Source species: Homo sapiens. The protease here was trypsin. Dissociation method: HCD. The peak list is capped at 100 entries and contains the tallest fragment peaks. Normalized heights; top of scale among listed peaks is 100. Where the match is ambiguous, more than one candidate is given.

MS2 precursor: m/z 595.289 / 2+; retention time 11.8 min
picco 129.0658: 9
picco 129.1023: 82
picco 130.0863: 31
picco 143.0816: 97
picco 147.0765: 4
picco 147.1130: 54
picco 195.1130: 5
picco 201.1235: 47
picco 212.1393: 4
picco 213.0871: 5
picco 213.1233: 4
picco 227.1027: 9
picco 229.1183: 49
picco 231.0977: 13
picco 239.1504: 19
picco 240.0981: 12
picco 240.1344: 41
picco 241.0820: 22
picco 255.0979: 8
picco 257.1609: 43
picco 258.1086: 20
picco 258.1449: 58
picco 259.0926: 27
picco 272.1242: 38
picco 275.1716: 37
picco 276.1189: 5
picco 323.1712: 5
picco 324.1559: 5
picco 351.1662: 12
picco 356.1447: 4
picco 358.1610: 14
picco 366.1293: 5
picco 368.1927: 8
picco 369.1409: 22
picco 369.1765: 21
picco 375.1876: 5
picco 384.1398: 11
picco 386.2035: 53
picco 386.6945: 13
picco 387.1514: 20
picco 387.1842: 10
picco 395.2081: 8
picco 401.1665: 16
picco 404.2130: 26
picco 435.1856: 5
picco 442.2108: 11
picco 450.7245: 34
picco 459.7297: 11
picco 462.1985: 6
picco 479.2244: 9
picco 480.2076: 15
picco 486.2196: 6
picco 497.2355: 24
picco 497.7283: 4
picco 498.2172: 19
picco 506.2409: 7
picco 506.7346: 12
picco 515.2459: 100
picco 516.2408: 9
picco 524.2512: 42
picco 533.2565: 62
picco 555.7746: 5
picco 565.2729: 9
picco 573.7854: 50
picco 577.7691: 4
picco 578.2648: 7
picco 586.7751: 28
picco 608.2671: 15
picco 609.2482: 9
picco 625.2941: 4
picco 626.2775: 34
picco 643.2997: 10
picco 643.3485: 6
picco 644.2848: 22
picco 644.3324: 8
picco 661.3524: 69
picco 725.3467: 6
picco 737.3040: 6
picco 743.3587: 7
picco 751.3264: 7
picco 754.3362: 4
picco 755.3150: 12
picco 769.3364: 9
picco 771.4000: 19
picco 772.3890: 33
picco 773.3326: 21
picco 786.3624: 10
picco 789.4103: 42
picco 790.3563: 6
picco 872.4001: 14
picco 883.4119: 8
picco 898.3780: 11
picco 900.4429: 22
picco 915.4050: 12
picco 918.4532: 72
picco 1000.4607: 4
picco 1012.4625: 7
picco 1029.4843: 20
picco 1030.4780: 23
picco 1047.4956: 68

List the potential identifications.
  (carb)-VEEQKEEQK (confident)

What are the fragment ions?
y1 at 147.1130; y2 at 275.1716; y3 at 404.2130; y4 at 533.2565; y5 at 661.3524; y6 at 789.4103; y6++ at 395.2081; y7 at 918.4532; y7++ at 459.7297; y8 at 1047.4956; y8++ at 524.2512; b1 at 143.0816; b2 at 272.1242; b3 at 401.1665; b6 at 786.3624; b7 at 915.4050; y1-H2O at 129.1023; y1-NH3 at 130.0863; y2-H2O at 257.1609; y2-NH3 at 258.1449; y3-H2O at 386.2035; y3-NH3 at 387.1842; y4-H2O at 515.2459; y6-H2O at 771.4000; y6-NH3 at 772.3890; y6-NH3++ at 386.6945; y7-H2O at 900.4429; y7-H2O++ at 450.7245; y8-H2O at 1029.4843; y8-NH3 at 1030.4780; b6-NH3 at 769.3364; b7-NH3 at 898.3780; parent-NH3++ at 586.7751; EE-CO internal at 231.0977; EQ-H2O internal at 240.0981; EE-H2O internal at 241.0820; EQ internal at 258.1086; EE internal at 259.0926; EEQ-H2O internal at 369.1409; EEQ internal at 387.1514

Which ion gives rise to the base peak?
The signal at m/z 515.2459 is annotated y4-H2O: the last 4 residues (EEQK), charge 1+ after loss of water.